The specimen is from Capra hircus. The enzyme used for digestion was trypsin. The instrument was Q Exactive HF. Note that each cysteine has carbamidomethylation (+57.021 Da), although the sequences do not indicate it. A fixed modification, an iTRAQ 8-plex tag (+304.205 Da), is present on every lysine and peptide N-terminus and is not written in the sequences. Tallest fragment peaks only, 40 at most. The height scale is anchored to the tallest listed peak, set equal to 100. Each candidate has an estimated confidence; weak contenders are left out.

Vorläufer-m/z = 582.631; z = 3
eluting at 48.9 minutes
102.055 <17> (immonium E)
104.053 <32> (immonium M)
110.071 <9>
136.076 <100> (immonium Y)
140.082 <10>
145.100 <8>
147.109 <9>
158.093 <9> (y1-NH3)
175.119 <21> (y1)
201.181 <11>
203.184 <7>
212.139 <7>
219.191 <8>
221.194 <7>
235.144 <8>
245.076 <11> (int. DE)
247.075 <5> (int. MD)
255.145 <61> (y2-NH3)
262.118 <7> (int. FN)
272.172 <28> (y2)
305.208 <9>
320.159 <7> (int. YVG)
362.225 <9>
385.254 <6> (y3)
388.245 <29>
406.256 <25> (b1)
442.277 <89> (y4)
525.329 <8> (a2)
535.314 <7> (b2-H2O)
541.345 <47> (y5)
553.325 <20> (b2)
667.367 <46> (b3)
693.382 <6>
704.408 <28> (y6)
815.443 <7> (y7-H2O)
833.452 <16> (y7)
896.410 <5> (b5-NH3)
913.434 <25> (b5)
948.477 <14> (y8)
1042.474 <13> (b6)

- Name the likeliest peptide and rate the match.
    TFNMDEYVGLPR (prob. 99%)

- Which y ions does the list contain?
  y1, y2, y3, y4, y5, y6, y7 and y8.